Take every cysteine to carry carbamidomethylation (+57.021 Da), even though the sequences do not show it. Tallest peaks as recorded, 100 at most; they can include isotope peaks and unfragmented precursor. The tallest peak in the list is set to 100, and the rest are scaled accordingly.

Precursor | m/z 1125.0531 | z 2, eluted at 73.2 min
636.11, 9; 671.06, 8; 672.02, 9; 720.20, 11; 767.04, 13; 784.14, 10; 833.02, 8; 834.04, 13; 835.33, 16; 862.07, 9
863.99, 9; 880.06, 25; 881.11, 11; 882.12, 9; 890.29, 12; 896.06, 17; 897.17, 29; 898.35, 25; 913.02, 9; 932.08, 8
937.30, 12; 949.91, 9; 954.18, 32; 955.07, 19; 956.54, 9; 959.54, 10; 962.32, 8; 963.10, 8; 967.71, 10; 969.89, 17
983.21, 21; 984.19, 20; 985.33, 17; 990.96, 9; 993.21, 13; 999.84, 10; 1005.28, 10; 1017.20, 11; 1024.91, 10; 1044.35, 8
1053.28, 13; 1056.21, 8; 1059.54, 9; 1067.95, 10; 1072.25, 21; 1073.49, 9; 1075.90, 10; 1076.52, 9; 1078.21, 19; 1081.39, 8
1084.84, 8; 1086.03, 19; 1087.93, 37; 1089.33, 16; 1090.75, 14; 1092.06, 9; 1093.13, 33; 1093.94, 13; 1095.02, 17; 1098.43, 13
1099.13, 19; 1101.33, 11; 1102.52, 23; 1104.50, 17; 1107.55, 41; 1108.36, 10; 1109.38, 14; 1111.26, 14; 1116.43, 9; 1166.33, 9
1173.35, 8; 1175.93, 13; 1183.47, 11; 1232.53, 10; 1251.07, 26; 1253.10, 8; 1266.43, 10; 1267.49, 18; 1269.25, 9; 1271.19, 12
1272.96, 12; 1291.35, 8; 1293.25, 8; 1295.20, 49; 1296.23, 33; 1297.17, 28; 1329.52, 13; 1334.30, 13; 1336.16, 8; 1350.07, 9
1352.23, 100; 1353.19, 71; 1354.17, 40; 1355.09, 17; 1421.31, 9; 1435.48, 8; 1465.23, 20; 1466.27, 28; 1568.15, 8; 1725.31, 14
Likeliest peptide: YFNVM[Oxidation]ILGPSQSPYEGGVFK (99%)
Backbone bonds with an ion: 9 of 19
Observed mass: 2248.092 Da
Order not shown by the fragments: Y1-F2, N3-M5, P9-S10, P13-Y14, E15-K20
Peak annotations:
- y_6, 636.11
- b_5, 671.06
- b_6-NH3, 767.04
- b_6, 784.14
- b_7-NH3, 880.06
- b_7-NH3 13C, 881.11
- y_8, 896.06
- b_7, 897.17
- b_8, 954.18
- b_8 13C, 955.07
- y_18++, 969.89
- y_9, 983.21
- y_10, 1111.26
- b_11, 1266.43
- y_12, 1295.20
- y_12 13C, 1296.23
- b_12-NH3, 1336.16
- y_13, 1352.23
- y_13 13C, 1353.19

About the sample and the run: Proteins were proteolysed with trypsin. Acquired with CID fragmentation. Fragment masses are of low resolution, good to about 0.5 m/z.